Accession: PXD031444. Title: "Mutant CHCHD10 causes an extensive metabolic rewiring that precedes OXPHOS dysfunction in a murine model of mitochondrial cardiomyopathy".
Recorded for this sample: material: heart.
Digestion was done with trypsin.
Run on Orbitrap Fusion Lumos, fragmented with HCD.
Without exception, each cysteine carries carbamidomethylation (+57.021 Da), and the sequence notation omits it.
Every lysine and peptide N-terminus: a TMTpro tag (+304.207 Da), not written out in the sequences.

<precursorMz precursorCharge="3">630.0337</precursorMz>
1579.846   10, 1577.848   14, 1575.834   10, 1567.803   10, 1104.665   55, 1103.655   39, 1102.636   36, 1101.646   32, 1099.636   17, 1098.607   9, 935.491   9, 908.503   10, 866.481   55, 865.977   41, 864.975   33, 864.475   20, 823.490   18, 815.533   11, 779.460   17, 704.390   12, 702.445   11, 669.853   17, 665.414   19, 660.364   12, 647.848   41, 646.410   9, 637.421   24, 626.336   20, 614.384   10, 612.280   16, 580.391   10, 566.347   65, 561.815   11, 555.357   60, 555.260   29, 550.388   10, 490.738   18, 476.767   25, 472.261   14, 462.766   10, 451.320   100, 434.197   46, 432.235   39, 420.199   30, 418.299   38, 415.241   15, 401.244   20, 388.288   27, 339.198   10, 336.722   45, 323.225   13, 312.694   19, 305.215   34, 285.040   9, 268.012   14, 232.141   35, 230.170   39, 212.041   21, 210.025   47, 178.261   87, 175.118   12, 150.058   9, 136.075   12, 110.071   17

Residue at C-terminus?
Residue: lysine (K).

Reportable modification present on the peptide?
Nope.

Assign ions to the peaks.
{"451.320": "y1", "550.388": "y2", "637.421": "y3", "823.490": "y5", "339.198": "b3++", "476.767": "b5++", "561.815": "b7++", "626.336": "b8++", "669.853": "b9++", "660.364": "b3-NH3", "935.491": "b5-NH3", "305.215": "whole tag"}

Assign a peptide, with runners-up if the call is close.
RSEFQLGESVK
Assignment confidence: 99%

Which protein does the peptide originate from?
Guanine nucleotide-binding protein subunit alpha-12 (Gna12, P27600), residues 168 to 178.

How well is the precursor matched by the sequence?
The calculated m/z equals 630.0310; accordingly, the error equals +4.3 ppm.

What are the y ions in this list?
y1, y2, y3 and y5.